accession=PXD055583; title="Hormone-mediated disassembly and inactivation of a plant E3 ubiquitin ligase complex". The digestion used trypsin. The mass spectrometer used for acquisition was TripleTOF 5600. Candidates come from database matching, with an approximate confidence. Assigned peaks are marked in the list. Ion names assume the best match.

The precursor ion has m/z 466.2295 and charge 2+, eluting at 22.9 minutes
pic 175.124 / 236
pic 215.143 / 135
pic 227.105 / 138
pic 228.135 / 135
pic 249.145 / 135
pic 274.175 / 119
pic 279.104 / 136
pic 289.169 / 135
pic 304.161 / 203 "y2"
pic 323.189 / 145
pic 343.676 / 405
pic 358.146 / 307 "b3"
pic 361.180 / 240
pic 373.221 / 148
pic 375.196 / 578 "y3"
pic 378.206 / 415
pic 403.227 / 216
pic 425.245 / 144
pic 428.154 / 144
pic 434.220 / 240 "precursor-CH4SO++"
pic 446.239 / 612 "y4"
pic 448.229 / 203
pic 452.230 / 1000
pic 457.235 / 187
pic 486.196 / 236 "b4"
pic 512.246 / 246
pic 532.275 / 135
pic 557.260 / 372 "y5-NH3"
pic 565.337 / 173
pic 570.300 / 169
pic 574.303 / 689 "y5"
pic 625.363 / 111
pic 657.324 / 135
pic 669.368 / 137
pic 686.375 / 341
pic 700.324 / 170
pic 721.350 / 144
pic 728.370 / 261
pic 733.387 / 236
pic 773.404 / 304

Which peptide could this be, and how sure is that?
(pyro)-QVM(ox)QAAER
Reliability: 0.90

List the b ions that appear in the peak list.
b3 and b4.

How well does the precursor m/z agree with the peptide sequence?
Theory gives m/z 466.2187; the error is then +23.1 ppm.

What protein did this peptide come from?
Coatomer subunit alpha-2 (At2g21390, Q9SJT9), residues 1137 to 1144; it is shared, with other genes numbering 1.

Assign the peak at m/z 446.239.
m/z 446.239 is y4: the last 4 residues (AAER), charge 1+.